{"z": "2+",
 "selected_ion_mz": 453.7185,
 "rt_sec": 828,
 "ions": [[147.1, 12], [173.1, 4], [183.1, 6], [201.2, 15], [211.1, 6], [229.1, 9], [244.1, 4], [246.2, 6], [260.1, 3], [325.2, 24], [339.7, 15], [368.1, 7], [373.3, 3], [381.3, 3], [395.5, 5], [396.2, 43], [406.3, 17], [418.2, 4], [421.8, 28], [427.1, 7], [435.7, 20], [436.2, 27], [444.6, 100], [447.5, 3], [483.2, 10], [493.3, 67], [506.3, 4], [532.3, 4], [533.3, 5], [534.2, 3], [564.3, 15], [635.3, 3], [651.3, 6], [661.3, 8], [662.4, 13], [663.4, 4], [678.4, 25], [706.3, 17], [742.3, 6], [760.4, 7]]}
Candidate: EVNASC(+57.02)VK
Confidence: 0.99
Close rivals: none in contention
Modified residues: carbamidomethylation on C6 | Theoretical neutral mass: 905.4277 Da | Precursor mass error: -5.8 ppm | Explained intensity: 65% | Cleavages seen: 6 of 7 | Protein: Clathrin heavy chain (AB1Y20_005212, A0AB34J4Q6) | Taxon: Prymnesium parvum | Measured neutral mass: 905.422 Da | Order not fixed by the main ion series: E1-V2
Fragment ions: 147.1 [y1]; 201.2 [a2]; 211.1 [b2-18]; 229.1 [b2]; 246.2 [y2]; 325.2 [b3-18]; 339.7 [y6^2]; 396.2 [b4-18]; 406.3 [y3]; 444.6 [precursor-18^2]; 483.2 [b5-18]; 493.3 [y4]; 564.3 [y5]; 678.4 [y6]; 742.3 [b7-18]

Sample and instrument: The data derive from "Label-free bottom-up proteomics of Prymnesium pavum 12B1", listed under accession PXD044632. Species of origin: Prymnesium parvum. Recorded for this sample: strain: 12B1; material: lyophilized cell pellet; extract: tryptic peptides (urea/SDS lysate). Digestion enzyme: trypsin. Spectra were acquired by CID fragmentation; the instrument was Orbitrap Fusion. Expect fragment mass errors of up to 0.5 m/z.